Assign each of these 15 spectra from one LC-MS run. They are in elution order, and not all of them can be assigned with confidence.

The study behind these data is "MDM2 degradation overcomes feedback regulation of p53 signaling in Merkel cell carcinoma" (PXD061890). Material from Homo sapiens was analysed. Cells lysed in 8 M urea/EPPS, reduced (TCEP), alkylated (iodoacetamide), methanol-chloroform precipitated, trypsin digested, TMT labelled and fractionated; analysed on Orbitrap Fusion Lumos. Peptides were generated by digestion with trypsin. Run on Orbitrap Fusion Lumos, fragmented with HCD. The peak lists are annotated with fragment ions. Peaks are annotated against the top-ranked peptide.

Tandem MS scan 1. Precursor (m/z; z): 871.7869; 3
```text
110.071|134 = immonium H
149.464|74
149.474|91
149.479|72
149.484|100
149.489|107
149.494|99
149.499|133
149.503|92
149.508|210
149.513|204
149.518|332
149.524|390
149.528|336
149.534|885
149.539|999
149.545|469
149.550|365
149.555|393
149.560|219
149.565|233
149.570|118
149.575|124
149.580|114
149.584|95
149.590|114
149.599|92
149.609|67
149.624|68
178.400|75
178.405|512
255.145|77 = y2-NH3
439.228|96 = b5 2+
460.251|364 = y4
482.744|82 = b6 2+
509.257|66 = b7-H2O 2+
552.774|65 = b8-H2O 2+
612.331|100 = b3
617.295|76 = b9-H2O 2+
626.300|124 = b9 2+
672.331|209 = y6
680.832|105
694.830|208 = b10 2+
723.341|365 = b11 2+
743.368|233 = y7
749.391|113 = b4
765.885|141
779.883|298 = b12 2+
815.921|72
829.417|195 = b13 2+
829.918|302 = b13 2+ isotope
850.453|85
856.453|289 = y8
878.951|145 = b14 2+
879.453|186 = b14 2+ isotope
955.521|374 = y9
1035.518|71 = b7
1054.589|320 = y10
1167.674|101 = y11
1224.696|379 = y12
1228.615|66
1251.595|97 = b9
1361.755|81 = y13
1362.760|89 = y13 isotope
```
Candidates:
1) (+304.21)-SGYHQSASEHGLVVIAPDTSPR via the M+1 peak (99%)
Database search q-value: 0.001
Taxon: Homo sapiens
Order taken from the database: S1-Y3, S8-E9, P17-D18, T19-R22

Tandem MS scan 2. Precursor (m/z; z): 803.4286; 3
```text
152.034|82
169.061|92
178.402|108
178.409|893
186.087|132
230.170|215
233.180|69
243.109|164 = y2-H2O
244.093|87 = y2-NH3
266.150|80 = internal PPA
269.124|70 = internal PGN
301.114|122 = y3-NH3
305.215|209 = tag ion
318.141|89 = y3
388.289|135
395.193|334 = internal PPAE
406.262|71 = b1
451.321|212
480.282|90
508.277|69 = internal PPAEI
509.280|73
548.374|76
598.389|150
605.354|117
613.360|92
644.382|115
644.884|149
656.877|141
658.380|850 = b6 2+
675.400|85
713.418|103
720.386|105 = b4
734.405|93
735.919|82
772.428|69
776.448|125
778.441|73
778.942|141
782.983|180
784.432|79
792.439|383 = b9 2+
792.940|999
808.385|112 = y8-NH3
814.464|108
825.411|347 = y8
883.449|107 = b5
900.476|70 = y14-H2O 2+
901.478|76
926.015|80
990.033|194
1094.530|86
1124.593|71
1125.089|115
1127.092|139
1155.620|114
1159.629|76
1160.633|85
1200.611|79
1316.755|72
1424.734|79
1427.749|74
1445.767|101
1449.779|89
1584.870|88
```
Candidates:
1) (+304.21)-TGQEYK(+304.21)PGNPPAEIGQN (90%)
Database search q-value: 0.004
Taxon: Homo sapiens
Order taken from the database: G2-E4, P7-N9, P10-I14, G15-N17

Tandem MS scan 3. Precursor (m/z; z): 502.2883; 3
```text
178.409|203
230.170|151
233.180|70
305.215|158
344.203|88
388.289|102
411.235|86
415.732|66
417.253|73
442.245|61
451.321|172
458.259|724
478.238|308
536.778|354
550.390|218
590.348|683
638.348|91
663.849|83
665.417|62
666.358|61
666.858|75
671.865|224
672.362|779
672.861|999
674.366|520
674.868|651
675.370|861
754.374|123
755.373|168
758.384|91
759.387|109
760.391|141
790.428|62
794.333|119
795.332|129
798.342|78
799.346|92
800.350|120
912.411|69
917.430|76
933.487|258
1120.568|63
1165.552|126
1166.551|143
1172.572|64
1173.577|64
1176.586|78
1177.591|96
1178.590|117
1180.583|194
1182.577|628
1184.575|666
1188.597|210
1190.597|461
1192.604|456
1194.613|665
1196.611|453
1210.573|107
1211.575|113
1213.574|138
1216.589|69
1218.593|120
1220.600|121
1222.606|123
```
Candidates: not identified

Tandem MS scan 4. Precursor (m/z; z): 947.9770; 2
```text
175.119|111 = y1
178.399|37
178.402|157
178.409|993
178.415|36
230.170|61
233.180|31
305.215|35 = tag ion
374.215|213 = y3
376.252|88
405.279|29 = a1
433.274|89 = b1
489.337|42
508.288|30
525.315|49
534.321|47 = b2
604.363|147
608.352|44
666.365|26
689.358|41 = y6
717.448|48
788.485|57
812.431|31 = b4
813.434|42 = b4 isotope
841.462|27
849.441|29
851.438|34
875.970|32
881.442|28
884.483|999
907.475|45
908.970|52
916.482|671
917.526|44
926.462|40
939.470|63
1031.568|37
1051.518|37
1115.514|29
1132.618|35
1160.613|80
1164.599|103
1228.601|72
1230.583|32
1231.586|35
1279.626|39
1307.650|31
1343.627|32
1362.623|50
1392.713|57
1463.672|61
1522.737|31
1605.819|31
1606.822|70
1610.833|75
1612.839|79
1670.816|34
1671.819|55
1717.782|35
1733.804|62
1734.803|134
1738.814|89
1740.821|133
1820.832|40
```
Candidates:
1) (+304.21)-QTMFYTEVTDAQR via the M+1 peak (50%)

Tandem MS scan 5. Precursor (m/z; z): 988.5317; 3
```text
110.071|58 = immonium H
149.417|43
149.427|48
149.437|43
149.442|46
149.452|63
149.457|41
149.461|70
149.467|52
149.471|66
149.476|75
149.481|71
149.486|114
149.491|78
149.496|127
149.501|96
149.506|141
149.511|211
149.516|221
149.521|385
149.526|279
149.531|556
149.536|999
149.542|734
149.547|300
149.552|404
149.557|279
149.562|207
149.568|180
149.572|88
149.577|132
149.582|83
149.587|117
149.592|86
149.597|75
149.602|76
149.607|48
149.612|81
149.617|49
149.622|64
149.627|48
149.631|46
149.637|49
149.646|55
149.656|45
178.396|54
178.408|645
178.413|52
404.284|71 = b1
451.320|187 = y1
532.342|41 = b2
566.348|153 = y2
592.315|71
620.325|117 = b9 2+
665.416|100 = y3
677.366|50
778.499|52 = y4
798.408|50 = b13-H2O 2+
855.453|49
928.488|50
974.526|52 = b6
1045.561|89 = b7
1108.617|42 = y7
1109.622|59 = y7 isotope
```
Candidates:
1) (+304.21)-VQAQENAHGLSSSLQSNELVDK(+304.21) via the M+1 peak (90%)
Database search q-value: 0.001
Taxon: Homo sapiens
Order taken from the database: A3-N6, H8-G9, L10-Q15, S16-E18

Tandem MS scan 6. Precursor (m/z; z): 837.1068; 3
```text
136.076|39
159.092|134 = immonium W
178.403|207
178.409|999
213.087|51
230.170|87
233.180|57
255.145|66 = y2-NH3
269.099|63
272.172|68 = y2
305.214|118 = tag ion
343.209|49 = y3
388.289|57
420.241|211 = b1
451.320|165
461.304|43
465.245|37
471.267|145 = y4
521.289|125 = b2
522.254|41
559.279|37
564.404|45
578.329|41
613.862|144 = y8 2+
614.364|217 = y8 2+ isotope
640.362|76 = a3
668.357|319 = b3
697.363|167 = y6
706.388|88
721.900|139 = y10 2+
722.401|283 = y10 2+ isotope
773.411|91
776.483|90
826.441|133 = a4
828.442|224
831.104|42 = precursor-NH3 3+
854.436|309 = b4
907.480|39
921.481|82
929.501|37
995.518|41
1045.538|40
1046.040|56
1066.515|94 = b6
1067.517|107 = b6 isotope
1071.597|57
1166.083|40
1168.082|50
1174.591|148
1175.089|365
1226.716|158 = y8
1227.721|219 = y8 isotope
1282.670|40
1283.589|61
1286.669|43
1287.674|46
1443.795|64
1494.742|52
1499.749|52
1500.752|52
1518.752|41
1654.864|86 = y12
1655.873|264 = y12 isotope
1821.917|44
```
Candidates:
1) (+304.21)-DTFWPDSEPK(+304.21)PEQAPR via the M+1 peak (99%)
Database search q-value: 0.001
Taxon: Homo sapiens
Order taken from the database: P5-D6, S7-E8, P9-K10, P11-E12, P15-R16

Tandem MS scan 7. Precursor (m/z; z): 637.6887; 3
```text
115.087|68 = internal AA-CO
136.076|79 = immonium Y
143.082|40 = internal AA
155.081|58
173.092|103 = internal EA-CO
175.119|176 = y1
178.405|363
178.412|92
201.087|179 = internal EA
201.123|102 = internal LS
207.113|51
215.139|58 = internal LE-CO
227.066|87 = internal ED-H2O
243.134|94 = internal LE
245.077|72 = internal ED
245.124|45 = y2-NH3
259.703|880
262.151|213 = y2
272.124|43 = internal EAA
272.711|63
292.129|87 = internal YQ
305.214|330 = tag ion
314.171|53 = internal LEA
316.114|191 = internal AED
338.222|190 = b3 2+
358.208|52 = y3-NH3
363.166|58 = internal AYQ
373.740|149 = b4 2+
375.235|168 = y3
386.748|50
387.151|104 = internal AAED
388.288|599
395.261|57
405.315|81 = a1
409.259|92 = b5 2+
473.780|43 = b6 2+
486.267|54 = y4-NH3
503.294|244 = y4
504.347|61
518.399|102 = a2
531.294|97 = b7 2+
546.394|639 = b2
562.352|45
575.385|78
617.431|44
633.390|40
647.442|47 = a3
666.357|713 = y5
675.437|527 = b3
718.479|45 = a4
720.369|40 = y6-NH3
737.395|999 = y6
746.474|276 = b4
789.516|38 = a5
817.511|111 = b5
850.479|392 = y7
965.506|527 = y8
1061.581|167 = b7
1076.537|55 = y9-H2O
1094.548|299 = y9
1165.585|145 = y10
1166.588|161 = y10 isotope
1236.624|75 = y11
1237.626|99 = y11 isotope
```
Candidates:
1) K(+304.21)LEAAEDIAYQLSR (80%)
2) (+304.21)-KLEAAEDIAYQLSR (15%)
Taxon: Homo sapiens

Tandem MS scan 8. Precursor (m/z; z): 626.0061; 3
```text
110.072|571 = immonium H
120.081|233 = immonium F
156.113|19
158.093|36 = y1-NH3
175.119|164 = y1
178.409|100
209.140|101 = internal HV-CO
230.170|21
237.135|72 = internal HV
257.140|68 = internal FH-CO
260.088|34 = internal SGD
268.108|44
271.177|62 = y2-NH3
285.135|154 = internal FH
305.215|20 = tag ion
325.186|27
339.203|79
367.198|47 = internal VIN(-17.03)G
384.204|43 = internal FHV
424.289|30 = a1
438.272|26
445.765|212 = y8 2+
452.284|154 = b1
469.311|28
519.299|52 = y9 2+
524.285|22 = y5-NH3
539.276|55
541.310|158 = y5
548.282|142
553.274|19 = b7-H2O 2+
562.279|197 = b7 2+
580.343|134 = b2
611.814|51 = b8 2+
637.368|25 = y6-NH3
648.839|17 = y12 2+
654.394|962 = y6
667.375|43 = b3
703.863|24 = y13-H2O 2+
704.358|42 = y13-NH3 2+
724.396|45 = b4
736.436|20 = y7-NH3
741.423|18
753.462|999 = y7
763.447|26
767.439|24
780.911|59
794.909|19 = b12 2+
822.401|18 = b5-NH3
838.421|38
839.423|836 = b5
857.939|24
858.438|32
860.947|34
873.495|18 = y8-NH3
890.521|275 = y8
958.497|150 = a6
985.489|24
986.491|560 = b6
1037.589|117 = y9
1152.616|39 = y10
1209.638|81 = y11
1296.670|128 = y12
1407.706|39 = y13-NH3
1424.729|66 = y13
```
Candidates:
1) (+304.21)-FQSGDFHVIN(-17.03)GVLR (70%)

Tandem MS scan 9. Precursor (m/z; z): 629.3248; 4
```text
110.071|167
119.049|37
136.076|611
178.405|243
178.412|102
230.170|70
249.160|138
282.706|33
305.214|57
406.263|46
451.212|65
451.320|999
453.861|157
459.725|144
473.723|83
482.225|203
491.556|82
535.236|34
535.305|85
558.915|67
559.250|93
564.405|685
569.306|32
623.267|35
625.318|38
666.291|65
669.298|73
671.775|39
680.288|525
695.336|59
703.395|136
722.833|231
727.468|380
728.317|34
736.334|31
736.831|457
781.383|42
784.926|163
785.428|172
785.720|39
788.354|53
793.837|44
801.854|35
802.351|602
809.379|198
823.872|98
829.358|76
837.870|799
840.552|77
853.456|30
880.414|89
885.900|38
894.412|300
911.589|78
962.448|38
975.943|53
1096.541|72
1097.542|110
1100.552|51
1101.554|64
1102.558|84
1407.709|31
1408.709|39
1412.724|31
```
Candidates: unidentified

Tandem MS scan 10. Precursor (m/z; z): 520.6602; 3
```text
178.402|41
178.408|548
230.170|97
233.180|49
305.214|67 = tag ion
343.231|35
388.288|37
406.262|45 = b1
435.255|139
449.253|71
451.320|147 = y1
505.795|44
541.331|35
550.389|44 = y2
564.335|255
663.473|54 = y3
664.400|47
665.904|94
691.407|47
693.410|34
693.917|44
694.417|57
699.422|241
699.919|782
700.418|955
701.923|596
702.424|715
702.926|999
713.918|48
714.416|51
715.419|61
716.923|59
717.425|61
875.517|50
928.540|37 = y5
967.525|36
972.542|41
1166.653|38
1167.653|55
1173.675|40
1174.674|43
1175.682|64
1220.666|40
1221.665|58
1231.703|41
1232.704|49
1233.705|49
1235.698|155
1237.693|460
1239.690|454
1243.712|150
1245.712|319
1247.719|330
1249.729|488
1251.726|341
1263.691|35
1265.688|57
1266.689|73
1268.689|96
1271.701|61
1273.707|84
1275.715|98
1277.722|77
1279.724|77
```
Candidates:
1) (+304.21)-TLINELVK(+304.21), carrying a sodium ion in place of a proton (+21.982 Da) at an undetermined site (40%)

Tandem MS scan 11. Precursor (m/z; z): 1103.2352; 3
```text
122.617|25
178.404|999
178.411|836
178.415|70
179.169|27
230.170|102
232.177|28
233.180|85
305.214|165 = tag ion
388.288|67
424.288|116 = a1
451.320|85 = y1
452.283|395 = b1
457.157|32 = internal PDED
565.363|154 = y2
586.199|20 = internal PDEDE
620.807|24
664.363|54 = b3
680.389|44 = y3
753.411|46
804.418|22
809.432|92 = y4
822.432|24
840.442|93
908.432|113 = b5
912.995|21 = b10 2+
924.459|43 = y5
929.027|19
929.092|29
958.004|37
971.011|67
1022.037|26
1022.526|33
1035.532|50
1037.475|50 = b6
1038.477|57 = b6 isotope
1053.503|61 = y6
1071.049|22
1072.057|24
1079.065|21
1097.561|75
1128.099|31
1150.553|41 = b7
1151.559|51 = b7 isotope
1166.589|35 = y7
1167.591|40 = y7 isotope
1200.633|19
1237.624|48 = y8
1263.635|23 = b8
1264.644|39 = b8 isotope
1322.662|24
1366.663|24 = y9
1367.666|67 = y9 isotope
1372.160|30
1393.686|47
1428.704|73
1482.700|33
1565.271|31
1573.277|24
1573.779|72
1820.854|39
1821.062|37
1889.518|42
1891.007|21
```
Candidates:
1) (+304.21)-FPDEDEILEK(+304.21)DEALEDEDNK(+304.21) via the M+2 peak (99%)
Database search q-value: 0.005
Taxon: Homo sapiens
Order taken from the database: P2-D3, E4-D5, E9-K10

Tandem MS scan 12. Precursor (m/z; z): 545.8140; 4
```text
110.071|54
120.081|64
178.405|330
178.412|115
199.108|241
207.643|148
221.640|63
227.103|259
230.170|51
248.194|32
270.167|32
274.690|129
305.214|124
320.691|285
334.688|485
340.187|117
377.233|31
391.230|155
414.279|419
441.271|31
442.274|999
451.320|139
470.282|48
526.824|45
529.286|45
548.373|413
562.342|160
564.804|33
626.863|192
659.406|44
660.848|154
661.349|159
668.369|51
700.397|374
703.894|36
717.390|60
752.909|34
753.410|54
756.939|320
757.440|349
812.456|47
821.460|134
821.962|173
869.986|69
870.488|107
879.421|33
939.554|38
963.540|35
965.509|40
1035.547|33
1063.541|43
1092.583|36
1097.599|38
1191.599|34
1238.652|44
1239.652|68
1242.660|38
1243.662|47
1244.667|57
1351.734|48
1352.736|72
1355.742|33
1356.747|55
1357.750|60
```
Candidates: not identified

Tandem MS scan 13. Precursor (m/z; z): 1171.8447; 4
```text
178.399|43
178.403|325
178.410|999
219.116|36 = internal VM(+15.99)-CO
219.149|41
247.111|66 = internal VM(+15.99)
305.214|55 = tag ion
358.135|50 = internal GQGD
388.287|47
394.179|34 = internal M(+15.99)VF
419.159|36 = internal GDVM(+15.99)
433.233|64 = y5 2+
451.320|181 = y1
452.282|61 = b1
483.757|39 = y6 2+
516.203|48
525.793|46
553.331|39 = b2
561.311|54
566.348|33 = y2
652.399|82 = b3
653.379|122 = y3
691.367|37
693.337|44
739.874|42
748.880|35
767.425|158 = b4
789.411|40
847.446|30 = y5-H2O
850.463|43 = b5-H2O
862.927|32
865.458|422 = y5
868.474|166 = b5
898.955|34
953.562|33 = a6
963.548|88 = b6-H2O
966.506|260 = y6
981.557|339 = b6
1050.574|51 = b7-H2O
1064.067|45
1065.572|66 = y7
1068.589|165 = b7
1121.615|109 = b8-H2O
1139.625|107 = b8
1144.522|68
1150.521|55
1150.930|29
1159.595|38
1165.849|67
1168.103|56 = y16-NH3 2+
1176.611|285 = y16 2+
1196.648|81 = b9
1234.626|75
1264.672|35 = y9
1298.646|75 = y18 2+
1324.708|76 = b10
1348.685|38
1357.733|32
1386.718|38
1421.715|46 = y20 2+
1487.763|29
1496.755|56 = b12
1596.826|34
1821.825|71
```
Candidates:
1) (+304.21)-FTVDTISAGQGDVM(+15.99)VFVEDPEGNK(+304.21)EEAQVTPDSDK(+304.21) via the M+1 peak (99%)
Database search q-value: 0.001
Taxon: Homo sapiens
Order taken from the database: G11-D12, V13-V15, F16-V17, E18-D19, P20-E26, A27-Q28, P31-D32

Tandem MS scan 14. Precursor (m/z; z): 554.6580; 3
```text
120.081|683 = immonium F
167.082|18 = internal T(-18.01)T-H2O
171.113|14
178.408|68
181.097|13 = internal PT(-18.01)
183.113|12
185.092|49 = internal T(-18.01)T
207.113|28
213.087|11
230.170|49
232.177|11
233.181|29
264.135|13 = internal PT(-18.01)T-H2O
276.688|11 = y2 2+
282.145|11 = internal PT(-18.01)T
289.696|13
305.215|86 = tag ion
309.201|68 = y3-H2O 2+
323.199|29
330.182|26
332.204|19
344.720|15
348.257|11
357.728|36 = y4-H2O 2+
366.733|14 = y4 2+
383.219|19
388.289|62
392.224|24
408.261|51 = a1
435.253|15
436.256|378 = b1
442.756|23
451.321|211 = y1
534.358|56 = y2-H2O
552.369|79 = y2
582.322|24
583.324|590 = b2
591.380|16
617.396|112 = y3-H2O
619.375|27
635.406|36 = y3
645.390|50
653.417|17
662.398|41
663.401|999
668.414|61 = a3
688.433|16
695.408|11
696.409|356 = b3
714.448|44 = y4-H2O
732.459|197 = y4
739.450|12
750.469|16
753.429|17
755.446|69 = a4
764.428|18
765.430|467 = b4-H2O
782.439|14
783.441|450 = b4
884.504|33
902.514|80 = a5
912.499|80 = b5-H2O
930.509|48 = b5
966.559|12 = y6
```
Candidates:
1) (+304.21)-MFLSFPT(-18.01)TK(+304.21) (85%)
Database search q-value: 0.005
Order taken from the database: none

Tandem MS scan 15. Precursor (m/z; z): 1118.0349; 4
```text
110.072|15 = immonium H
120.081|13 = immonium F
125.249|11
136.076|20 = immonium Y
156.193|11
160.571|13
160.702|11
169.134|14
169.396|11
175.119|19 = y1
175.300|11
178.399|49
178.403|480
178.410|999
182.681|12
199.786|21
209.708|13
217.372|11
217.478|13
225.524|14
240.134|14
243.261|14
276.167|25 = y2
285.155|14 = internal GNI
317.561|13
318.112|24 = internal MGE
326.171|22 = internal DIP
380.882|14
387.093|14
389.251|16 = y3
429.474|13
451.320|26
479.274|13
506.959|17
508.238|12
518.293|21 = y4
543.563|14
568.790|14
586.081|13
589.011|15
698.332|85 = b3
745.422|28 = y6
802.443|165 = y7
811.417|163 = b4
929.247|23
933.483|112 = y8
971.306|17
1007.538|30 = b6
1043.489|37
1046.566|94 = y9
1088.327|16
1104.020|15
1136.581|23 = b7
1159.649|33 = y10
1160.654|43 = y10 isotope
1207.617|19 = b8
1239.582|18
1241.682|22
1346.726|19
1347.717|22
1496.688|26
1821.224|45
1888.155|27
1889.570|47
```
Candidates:
1) (+304.21)-YDDIPVEATGSNC(+57.02)PPHIENFSDIDMGEIIMGNIELTR via the M+2 peak (40%)
2) (+304.21)-YDDIPVEATGNNC(+57.02)PPHIESFSDVEMGEIIMGNIELTR via the M+2 peak (40%)